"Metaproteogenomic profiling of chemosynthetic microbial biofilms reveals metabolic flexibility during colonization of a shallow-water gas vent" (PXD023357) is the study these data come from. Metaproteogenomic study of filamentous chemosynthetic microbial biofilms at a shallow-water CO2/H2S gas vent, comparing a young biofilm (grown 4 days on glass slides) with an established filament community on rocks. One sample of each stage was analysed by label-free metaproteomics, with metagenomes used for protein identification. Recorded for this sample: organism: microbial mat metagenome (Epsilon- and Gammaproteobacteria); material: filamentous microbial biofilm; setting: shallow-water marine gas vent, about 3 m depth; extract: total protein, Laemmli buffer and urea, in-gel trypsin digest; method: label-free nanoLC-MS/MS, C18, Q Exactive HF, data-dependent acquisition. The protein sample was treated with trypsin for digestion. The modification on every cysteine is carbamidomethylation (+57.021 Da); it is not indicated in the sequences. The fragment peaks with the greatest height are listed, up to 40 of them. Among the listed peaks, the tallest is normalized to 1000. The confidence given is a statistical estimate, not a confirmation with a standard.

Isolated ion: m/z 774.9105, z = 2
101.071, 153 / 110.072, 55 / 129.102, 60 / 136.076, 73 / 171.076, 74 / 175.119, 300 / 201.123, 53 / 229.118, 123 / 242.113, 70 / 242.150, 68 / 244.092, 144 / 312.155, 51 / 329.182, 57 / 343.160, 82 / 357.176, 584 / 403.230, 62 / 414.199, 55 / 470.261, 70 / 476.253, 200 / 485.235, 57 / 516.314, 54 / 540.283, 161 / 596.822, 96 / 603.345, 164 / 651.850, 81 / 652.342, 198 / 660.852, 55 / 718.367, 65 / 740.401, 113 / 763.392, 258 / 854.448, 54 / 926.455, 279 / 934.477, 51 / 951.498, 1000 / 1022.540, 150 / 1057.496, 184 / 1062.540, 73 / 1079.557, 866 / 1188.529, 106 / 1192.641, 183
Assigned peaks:
101.071	immonium Q
110.072	immonium H
175.119	y1
201.123	a2
229.118	b2
242.150	int. QI
244.092	int. DQ
329.182	a3
357.176	b3
403.230	y3
414.199	int. DQIG
470.261	b4
476.253	y8++
516.314	y4
540.283	y10++
596.822	y11++
603.345	y5
651.850	y12-H2O++
652.342	y12-NH3++
660.852	y12++
718.367	y13++
740.401	y6
854.448	y7
934.477	y8-NH3
951.498	y8
1022.540	y9
1062.540	y10-NH3
1079.557	y10
1192.641	y11
Candidate: LDQIGAPNHSILDR - 99%
Elemental formula: C66H109N21O22
Calculated monoisotopic mass: 1547.8056 Da
Share of listed intensity explained: 80%
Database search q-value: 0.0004
Residues whose order the peaks leave open: L12-D13
Apparently also in the isolation window: STATMMYGTVETTR (2+, m/z 774.86): y7 763.392, y8 926.455, y9 1057.496, y10 1188.529